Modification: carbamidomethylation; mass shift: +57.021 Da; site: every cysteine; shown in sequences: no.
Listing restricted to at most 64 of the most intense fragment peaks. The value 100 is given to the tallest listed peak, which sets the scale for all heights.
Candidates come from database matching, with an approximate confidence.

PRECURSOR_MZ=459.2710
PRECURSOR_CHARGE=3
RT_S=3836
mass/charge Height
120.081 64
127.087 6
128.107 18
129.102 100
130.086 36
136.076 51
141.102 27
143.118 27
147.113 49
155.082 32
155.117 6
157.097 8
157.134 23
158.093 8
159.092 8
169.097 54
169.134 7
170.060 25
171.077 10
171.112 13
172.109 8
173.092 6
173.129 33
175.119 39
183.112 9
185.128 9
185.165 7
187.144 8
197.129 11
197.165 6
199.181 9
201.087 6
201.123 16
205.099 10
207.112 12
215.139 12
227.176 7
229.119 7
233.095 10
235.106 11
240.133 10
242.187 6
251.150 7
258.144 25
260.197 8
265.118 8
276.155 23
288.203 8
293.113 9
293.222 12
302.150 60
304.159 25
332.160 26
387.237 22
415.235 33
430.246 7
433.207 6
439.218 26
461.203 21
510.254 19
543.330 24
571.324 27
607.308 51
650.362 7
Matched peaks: {"y(1)": 147.113, "y(2)": 276.155, "y(3)": 439.218, "y(4)": 510.254, "y(5)": 607.308, "y(5)²⁺": 304.159, "b(2)": 242.187, "b(5)": 543.330, "y(1)-H2O": 129.102, "y(1)-NH3": 130.086, "y(2)-H2O": 258.144, "int. PGF": 302.150, "int. PAY": 332.160, "int. PGFL": 415.235, "int. KPGF": 430.246, "int. PAYE": 461.203, "immonium F": 120.081, "immonium Y": 136.076}
Best hit: IKPGFLIPAYEK (confidence 99%)
Chemical formula: C68H106N14O16 | Error: +0.0 ppm | Share of listed intensity explained: 50% | Bond coverage: 7 of 11 | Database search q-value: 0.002 | Source protein: Flagellar filament outer layer protein (flaA, Q73M00) | Species: Treponema denticola | Observed mass: 1374.791 Da | Order taken from the database: I1-K2, P3-F5

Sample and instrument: The material is from Treponema denticola ATCC 35405. The digest was prepared with trypsin. These spectra were measured on Q Exactive.